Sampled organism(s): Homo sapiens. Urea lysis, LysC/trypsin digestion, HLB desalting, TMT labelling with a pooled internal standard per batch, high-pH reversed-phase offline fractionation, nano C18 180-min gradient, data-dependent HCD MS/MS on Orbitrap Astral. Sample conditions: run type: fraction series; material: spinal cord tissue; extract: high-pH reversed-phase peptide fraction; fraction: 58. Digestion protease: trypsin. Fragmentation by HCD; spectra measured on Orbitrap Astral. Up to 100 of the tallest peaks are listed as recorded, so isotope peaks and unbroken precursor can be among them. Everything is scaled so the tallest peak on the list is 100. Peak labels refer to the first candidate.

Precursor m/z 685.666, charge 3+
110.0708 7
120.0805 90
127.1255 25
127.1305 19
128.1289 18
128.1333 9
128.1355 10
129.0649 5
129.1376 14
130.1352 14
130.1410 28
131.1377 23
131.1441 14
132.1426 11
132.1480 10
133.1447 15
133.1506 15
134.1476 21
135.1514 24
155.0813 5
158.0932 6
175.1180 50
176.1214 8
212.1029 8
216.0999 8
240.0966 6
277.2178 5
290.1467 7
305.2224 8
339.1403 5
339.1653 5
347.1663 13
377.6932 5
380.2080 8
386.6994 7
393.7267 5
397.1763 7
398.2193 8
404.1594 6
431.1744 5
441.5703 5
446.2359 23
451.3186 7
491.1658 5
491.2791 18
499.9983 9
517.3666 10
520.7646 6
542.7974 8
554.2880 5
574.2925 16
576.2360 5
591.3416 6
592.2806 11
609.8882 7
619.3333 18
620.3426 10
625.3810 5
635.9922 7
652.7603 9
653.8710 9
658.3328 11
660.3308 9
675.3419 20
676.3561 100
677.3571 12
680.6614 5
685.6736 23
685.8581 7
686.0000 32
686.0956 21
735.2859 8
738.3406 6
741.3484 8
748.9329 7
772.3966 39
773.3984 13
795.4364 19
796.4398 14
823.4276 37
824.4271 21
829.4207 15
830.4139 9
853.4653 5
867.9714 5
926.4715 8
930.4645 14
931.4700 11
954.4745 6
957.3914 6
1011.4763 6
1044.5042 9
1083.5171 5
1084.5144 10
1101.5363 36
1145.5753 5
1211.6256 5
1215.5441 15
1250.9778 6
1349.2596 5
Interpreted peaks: y1 +R (175.1180) | y2 +D (290.1467) | y3 +G (347.1663) | y4 +V (446.2359) | y6 +GA (574.2925) | y7 +T (675.3419) | y8 +P (772.3966) | y8^2+ (386.6994) | y9 +G (829.4207) | y10 +T (930.4645) | y11 +N (1044.5042) | y12 +G (1101.5363) | b2 +(tmtpro)-GE (491.2791) | b3 +Q (619.3333) | b4 +G (676.3561) | b5 +F (823.4276) | b6 +M (954.4745) | b7 +G (1011.4763) | y1-NH3 (158.0932) | y8-H2O^2+ (377.6932) | y12-H2O (1083.5171) | y12-NH3 (1084.5144) | y13-NH3 (1215.5441) | a3 (591.3416) | a5 (795.4364) | a6 (926.4715) | GA internal (129.0649) | GP internal (155.0813) | NT internal (216.0999) | MGNT internal (404.1594) | immonium F (120.0805) | reporter (127.1255) | reporter (127.1305) | reporter (128.1289) | reporter (128.1333) | reporter (128.1355) | reporter (129.1376) | reporter (130.1352) | reporter (130.1410) | reporter (131.1377) | reporter (131.1441) | reporter (132.1426) | reporter (132.1480) | reporter (133.1447) | reporter (133.1506) | reporter (134.1476) | reporter (135.1514) | y1 isotope (176.1214) | b4 isotope (677.3571) | y8 isotope (773.3984) | a5 isotope (796.4398) | b5 isotope (824.4271) | y10 isotope (931.4700)
Rank 1: (tmtpro)-GEQGFMGNTGPTGAVGDR (99%)
Modified residues: a TMTpro tag on the N-terminus
Formula: C79[13C]7H136N24[15N]2O30S
Intensity explained: 72%
Bond coverage: 15 of 17
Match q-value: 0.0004
Protein match: Collagen alpha-2(IV) chain (COL4A2, P08572)
Protein positions: 1350-1367
Organism: Homo sapiens